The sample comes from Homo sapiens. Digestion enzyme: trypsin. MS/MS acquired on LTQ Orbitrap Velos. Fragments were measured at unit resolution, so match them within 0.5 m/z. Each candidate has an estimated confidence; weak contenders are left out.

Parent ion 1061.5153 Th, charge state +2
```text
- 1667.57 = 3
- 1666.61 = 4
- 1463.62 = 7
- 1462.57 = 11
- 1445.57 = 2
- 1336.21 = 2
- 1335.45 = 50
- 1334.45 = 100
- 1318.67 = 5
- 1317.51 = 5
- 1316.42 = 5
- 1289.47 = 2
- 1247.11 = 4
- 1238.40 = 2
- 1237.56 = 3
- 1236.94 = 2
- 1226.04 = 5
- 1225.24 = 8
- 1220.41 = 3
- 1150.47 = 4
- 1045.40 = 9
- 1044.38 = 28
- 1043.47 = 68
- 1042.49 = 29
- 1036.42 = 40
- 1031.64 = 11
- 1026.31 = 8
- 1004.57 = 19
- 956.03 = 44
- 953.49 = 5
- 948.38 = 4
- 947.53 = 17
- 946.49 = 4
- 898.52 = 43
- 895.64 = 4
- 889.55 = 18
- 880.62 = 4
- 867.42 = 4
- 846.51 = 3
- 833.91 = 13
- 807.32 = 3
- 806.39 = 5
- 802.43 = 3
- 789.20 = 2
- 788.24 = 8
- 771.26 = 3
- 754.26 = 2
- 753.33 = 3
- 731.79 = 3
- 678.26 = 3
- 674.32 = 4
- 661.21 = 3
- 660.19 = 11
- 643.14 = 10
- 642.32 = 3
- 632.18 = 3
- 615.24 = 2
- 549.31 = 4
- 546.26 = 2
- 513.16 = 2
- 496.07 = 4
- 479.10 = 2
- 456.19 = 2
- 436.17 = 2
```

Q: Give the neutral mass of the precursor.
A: It comes to 2121.016 Da, via (m/z − 1.00728) × 2.

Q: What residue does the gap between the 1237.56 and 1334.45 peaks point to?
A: A gap of 96.89 fits proline (P), residue mass 97.05.

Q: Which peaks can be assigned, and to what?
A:
mz,ion
436.17,y_3 +NFR
549.31,y_4 +L
678.26,y_5 +E
806.39,y_6 +Q
1150.47,y_10
1237.56,y_11 +S
1334.45,y_12 +P
1462.57,y_13 +K
731.79,y_13++
1666.61,y_15 +GF
833.91,y_15++
898.52,y_16++ +E
956.03,y_17++ +D
1004.57,y_18++ +P
456.19,b_4
513.16,b_5 +G
660.19,b_6 +F
788.24,b_7 +K
1220.41,y_11-NH3
1317.51,y_12-NH3
1445.57,y_13-NH3
889.55,y_16-H2O++
496.07,b_5-NH3
643.14,b_6-NH3
771.26,b_7-NH3
867.42,b_8-H2O
1042.49,b_10-NH3
632.18,a_6
807.32,y_6 isotope
1238.40,y_11 isotope
1318.67,y_12-NH3 isotope
1335.45,y_12 isotope
1463.62,y_13 isotope
1667.57,y_15 isotope

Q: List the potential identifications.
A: NPDEGFKPSSGTVQELNFR, probability 0.99